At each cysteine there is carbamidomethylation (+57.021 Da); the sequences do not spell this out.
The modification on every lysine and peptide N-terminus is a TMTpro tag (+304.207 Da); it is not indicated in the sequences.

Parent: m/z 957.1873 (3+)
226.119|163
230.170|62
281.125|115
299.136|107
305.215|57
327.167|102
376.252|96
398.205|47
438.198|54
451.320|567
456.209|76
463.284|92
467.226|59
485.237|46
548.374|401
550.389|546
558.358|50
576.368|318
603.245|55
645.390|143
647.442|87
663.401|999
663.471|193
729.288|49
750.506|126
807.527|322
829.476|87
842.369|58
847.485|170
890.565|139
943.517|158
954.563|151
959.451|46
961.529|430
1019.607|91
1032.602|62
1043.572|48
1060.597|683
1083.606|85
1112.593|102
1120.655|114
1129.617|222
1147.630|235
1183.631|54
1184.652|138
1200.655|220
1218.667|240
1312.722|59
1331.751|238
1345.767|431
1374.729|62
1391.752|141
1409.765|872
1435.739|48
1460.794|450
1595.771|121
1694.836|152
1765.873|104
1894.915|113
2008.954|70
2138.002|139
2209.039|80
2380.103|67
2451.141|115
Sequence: ASISPSNVSALEPQTEM(ox)GSIVK
Confidence: 99%
Not ruled out: none
Modifications: oxidation on M17; Share of listed intensity explained: 86%; Bond coverage: 20 of 21; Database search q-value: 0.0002; Organism: Rattus norvegicus; Stretches of unproven order: P5-S6
Peak identities: 226.119 [int. PQ], 281.125 [int. PSN-18], 299.136 [int. PSN], 305.215 [tag ion], 327.167 [int. PQT], 376.252 [b1], 398.205 [int. PSNV], 451.320 [y1], 456.209 [int. EPQT], 463.284 [b2], 485.237 [int. PSNVS], 548.374 [a3], 550.389 [y2], 558.358 [b3-18], 576.368 [b3], 603.245 [int. PQTEM(ox)], 645.390 [b4-18], 663.401 [b4], 663.471 [y3], 750.506 [y4], 807.527 [y5], 829.476 [b6-18], 847.485 [b6], 890.565 [y6-64], 943.517 [b7-18], 954.563 [y6], 961.529 [b7], 1019.607 [y7-64], 1032.602 [a8], 1043.572 [b8-17], 1060.597 [b8], 1083.606 [y7], 1120.655 [y8-64], 1129.617 [b9-18], 1147.630 [b9], 1184.652 [y8], 1200.655 [b10-18], 1218.667 [b10], 1312.722 [y9], 1331.751 [b11], 1345.767 [y10-64], 1391.752 [y10-18], 1409.765 [y10], 1460.794 [b12]

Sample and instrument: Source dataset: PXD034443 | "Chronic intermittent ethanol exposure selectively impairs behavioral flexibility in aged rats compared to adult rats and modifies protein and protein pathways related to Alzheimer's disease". The biological material was derived from Rattus norvegicus. Protein digestion was performed with trypsin. Source instrument: Q Exactive HF.